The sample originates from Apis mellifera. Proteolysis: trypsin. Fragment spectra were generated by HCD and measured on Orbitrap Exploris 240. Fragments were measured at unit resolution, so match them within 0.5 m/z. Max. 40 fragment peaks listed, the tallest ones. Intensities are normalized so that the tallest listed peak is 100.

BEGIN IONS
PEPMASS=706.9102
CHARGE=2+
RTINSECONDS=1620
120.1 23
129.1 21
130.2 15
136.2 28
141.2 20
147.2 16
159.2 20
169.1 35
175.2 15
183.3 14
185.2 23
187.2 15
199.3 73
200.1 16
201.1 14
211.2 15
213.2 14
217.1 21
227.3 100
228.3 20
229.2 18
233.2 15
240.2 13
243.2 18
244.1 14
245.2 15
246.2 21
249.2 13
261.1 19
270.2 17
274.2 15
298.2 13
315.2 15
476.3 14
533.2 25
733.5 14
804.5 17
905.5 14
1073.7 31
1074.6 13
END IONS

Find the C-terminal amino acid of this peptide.
Residue: lysine (K).

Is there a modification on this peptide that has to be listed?
No reportable modification.

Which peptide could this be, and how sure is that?
LLIPATATVGNQSK (prob. 99%)

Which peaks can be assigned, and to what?
- y1-18, 129.1
- y1, 147.2
- a2, 199.3
- y2-17, 217.1
- b2, 227.3
- y4, 476.3
- y5, 533.2
- y7, 733.5
- y8, 804.5
- y9, 905.5
- y11, 1073.7
- y11+i, 1074.6

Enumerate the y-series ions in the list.
y1, y4, y5, y7, y8, y9 and y11.